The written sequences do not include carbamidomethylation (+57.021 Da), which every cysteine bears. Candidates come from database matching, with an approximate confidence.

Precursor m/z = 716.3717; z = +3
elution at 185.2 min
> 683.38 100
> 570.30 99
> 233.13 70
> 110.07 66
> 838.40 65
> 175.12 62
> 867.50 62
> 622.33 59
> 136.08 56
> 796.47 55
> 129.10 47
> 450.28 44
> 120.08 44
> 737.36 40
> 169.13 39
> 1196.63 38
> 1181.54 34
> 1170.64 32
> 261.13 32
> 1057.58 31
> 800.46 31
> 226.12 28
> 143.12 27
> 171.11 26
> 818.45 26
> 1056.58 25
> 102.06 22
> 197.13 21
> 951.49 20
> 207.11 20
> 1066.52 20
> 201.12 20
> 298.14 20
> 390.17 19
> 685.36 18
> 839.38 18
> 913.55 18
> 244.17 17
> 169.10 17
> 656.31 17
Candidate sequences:
- RGIQDIIAVDDLTDGDKFR, probability 99%
Modified residues: none
Monoisotopic mass: 2146.1018 Da
Error: -4.0 ppm
Intensity explained: 53%
Backbone bonds with an ion: 12 of 18
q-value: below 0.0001
Source protein: ADP-L-glycero-D-manno-heptose-6-epimerase (hldD, Q7WGU9)
Location: 22-40
Residues whose order the peaks leave open: R1-D5, G15-D16, K17-F18
Assigned peaks: 175.12 (y1+) | 450.28 (y3+) | 622.33 (y5+) | 737.36 (y6+) | 838.40 (y7+) | 951.49 (y8+) | 1066.52 (y9+) | 1181.54 (y10+) | 570.30 (b5+) | 683.38 (b6+) | 796.47 (b7+) | 867.50 (b8+) | 1196.63 (b11+) | 143.12 (internal GI-CO) | 171.11 (internal GI) | 120.08 (immonium F)

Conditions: Sample organism: Bordetella bronchiseptica. Sample details: material: cells; medium: Stainer-Scholte medium. For digestion, trypsin was used. Instrument of acquisition: Q Exactive.